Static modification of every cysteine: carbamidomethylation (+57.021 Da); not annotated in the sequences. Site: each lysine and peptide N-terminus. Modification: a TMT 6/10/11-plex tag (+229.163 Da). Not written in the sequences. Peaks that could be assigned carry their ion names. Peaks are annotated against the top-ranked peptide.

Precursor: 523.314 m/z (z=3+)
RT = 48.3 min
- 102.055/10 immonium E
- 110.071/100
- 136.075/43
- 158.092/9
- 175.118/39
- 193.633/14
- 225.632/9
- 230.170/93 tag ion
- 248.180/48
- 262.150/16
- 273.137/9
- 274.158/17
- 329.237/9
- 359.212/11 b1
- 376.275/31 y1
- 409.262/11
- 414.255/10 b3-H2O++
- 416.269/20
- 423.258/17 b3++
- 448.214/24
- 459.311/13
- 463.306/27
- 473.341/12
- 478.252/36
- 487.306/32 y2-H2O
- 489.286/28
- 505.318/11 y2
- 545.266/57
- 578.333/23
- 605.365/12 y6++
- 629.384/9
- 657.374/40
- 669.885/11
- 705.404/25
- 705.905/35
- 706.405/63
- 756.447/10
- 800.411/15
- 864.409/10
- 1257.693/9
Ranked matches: {"EKEAFEK": 0.98}
PTMs: only the fixed ones
Molecular formula: C63[13C]12H121N12[15N]3O20
Calculated mass: 1566.9226 Da
Share of listed intensity explained: 22%
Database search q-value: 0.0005
Order not fixed by the main ion series: K2-E3, A4-F5

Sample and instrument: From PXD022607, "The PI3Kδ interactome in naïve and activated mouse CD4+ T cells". Taxonomy: Mus musculus. Proteins were subjected to digestion with trypsin. The instrument in this experiment was Q Exactive Plus; ions were fragmented by HCD.